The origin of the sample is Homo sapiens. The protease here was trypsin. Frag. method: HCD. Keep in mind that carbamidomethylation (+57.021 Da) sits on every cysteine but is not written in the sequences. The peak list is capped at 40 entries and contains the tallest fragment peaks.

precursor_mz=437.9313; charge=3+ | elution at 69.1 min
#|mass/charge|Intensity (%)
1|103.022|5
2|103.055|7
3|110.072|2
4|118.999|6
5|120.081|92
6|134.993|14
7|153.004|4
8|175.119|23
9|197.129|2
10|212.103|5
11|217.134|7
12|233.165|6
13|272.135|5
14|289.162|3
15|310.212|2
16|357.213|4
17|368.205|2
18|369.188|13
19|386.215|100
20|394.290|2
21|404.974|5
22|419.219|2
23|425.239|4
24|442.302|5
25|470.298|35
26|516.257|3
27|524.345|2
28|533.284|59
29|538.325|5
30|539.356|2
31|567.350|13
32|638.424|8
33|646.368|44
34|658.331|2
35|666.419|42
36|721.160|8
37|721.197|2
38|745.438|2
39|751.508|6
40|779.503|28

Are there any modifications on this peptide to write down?
No, none.

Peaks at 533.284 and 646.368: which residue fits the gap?
Difference 113.084, in line with leucine or isoleucine (L/I) (residue mass 113.084).

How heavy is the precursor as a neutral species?
Applying (m/z − 1.00728) × 3 yields 1310.772 Da.

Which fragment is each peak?
F immonium at 120.081; y1 at 175.119; int(PV) at 197.129; int(PN) at 212.103; y2-NH3 at 272.135; y2 at 289.162; int(LPV) at 310.212; b3 at 357.213; y3-H2O at 368.205; y3-NH3 at 369.188; y3 at 386.215; int(DLPV) at 425.239; a4 at 442.302; b4 at 470.298; y4-NH3 at 516.257; y4 at 533.284; a5 at 539.356; b5 at 567.350; a6 at 638.424; y5 at 646.368; b6 at 666.419; y6 at 745.438; a7 at 751.508; b7 at 779.503

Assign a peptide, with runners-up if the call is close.
KLDLPVLFPNR
Posterior probability: 99%

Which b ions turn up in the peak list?
b3, b4, b5, b6 and b7.